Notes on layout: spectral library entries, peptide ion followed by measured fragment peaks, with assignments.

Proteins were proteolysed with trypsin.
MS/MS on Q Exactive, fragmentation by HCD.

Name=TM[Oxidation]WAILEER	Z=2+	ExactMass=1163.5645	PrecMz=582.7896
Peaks
[143.117,105]|[147.112,85]
[150.054,87]|[151.062,89]
[155.117,34]|[157.096,113]
[159.091,110] = imm. W|[160.171,34]
[167.081,75]|[170.168,42]
[171.076,33]|[171.112,89]
[173.127,65]|[175.118,333] = y_1
[183.112,60]|[183.148,36]
[185.092,88] = b_2-CH4SO|[185.128,39]
[201.122,115]|[211.107,48]
[213.086,55]|[214.052,348]
[215.138,99]|[218.149,83]
[228.097,93]|[228.134,384]
[235.119,47]|[243.095,82]
[244.163,49]|[246.105,56]
[249.089,368] = b_2|[256.091,436]
[258.124,68]|[270.180,74]
[274.103,319]|[304.161,253] = y_2
[327.166,93]|[355.161,275]
[356.176,488]|[372.208,57]
[406.214,105]|[435.170,79] = b_3
[477.246,97]|[529.267,77]
[546.286,211] = y_4|[590.338,69]
[642.364,54]|[659.370,421] = y_5
[691.380,300]|[711.371,79]
[730.408,483] = y_6|[790.451,363]
[792.440,71]|[817.479,75]
[900.481,77]|[916.487,1000] = y_7
[1003.714,65]|[1151.439,65]
Confidence: 0.99

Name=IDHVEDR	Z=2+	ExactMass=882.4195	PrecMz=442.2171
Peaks
[158.950,14]|[158.964,1000]
[158.975,14]|[158.978,16]
[162.101,14]|[166.061,71]
[175.119,84] = y_1|[183.113,14]
[184.474,10]|[201.122,16] = a_2
[207.124,29]|[209.138,29]
[229.118,14] = b_2|[235.119,114]
[237.134,16]|[239.092,12]
[253.093,88]|[273.120,15] = y_2-NH3
[275.533,12]|[281.086,14]
[290.146,74] = y_2|[328.161,272] = y_5(2+)
[348.164,21] = b_3-H2O|[358.178,17]
[366.175,52] = b_3|[376.669,58] = y_6-H2O(2+)
[385.674,142] = y_6(2+)|[419.189,97] = y_3
[423.342,14]|[459.292,29]
[481.202,18] = DHVE internal|[518.257,206] = y_4
[523.328,35]|[557.105,17]
[587.322,152]|[651.322,96]
[655.310,103] = y_5|[670.345,16]
[674.428,17]|[770.346,60] = y_6
[838.584,18]
Confidence: 0.99

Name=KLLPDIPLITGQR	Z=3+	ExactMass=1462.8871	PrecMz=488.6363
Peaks
[140.515,44]|[157.097,50]
[169.248,44]|[175.118,260] = y_1
[183.149,263] = LP-CO internal|[197.165,93]
[199.181,79]|[201.124,70]
[211.144,289] = LP internal|[213.087,268] = PD internal
[215.140,66] = IT internal|[242.598,55]
[244.165,130]|[260.195,59]
[289.116,75]|[326.172,312] = LPD internal
[331.198,275]|[337.258,73] = b_3-H2O
[355.269,125] = b_3|[358.211,78]
[360.200,289] = y_3|[392.737,146] = y_7(2+)
[444.218,77] = y_4-NH3|[461.246,878] = y_4
[552.292,92]|[553.310,95]
[559.311,134]|[567.347,548] = b_5
[574.330,1000] = y_5|[652.435,109] = a_6
[672.393,124]|[673.388,73]
[680.431,784] = b_6|[687.418,408] = y_6
[784.468,558] = y_7|[795.431,89]
[890.574,281] = b_8|[1066.699,91]
Confidence: 0.99

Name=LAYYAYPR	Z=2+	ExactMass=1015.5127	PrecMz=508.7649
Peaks
[140.081,23]|[157.134,386] = a_2
[173.116,14]|[173.129,161]
[175.119,109] = y_1|[185.129,254] = b_2
[192.546,11]|[201.123,32]
[207.112,75] = AY-CO internal|[212.139,23]
[213.124,14]|[226.534,12]
[233.377,13]|[235.108,87] = AY internal
[252.980,13]|[255.145,354] = y_2-NH3
[272.171,186] = y_2|[299.139,402] = YY-CO internal
[303.170,79]|[327.134,86] = YY internal
[344.370,18]|[348.192,94] = b_3
[353.154,16]|[398.170,179] = AYY internal
[418.209,89] = y_3-NH3|[435.236,245] = y_3
[469.211,30] = AYYA internal|[501.309,37]
[506.197,31]|[506.272,1000] = y_4
[614.388,17]|[638.841,18]
[669.335,942] = y_5|[669.452,21]
[752.400,20]|[816.444,82]
[829.454,21]|[832.398,966] = y_6
[832.556,20]|[836.572,19]
[903.436,443] = y_7
Confidence: 0.99

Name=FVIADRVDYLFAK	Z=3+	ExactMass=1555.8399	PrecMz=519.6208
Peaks
[147.113,95] = y_1|[149.045,86]
[167.055,214]|[168.055,26]
[200.139,26] = y_2-H2O|[218.149,111] = y_2
[219.149,352] = a_2|[223.062,38]
[225.042,28]|[239.094,77]
[247.144,81] = b_2|[281.049,72]
[283.030,30]|[299.061,1000]
[326.966,11]|[344.976,171]
[359.028,122]|[365.218,69] = y_3
[415.036,180]|[474.304,18]
[506.281,21] = y_8(2+)|[557.265,19]
[563.798,10] = y_9(2+)|[587.389,19]
[599.317,68] = y_10(2+)|[641.362,24] = y_5
[655.857,203] = y_11(2+)|[656.358,215] = y_11(2+) 13C
[670.349,102] = b_11(2+)|[705.396,48] = y_12(2+)
[705.893,50] = y_12(2+) 13C|[720.332,22]
[805.417,20]|[833.415,136]
[856.416,11]|[857.424,11]
[918.506,43]|[946.498,148]
[980.481,25]|[1045.572,19]
[1065.570,44]|[1093.566,71]
[1094.568,72]|[1136.605,40]
[1164.611,42]|[1165.603,44]
[1182.625,11]|[1193.628,17]
Confidence: 0.99